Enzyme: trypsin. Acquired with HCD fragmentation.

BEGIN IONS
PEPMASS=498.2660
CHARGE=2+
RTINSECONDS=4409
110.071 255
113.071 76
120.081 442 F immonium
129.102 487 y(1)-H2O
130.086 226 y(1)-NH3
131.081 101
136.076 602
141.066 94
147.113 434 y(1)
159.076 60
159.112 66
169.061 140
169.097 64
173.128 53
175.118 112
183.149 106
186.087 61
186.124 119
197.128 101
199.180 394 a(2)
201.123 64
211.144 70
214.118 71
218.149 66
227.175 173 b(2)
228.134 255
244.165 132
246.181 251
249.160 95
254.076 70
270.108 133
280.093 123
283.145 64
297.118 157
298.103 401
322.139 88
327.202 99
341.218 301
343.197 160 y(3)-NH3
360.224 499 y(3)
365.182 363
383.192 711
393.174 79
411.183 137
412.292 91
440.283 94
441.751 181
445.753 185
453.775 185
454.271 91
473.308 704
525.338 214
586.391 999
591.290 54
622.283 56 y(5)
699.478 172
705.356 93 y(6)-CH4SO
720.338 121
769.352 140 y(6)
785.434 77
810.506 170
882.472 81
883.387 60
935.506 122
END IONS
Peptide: LIFDM(ox)VNK
Chance of being right: 50%
Close rivals: LLFDM(ox)VNK [50%]
Neutral mass: 994.517 Da